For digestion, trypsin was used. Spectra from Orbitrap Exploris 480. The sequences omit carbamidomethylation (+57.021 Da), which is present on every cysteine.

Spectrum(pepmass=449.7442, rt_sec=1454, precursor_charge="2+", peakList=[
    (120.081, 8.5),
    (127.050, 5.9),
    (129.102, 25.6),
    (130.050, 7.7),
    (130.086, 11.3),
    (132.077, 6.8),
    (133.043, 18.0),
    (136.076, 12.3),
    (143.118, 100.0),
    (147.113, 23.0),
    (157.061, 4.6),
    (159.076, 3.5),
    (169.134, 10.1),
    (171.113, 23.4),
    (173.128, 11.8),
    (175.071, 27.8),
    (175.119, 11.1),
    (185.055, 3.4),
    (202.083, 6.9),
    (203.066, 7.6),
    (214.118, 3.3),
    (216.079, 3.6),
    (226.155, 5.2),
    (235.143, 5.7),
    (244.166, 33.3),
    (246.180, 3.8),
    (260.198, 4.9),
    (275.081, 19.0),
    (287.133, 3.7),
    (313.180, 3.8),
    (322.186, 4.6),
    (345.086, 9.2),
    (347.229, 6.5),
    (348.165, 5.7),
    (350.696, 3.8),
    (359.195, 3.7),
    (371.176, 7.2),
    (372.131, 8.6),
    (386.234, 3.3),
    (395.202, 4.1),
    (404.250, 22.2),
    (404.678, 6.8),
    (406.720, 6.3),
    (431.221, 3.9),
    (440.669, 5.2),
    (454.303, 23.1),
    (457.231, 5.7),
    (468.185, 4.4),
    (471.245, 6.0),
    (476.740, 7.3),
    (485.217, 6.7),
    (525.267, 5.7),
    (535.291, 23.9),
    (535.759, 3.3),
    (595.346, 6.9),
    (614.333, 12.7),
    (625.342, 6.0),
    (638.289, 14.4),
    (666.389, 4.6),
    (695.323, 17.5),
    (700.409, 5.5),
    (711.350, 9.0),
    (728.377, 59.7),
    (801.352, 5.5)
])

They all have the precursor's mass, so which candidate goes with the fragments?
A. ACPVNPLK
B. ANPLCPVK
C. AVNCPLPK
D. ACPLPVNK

It is C, AVNCPLPK. Number of matched b and y ions: 2 for A, 2 for B, 6 for C and 1 for D.

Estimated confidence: 99%
Assignments:
- 147.11: y1
- 244.17: y2
- 454.30: y4
- 614.33: y5
- 728.38: y6
- 171.11: b2
- 129.10: y1-H2O
- 130.09: y1-NH3
- 226.16: y2-H2O
- 711.35: y6-NH3
- 143.12: a2
- 214.12: internal-VN
- 275.08: internal-NC
- 371.18: internal-CPL
- 372.13: internal-NCP
- 485.22: internal-NCPL
- 133.04: imm C(cam)
Likely interfering peptide: DSCMGSLK (2+), giving b2 203.07, y2 260.20, y3 347.23, y4 404.25, y5 535.29, y6 695.32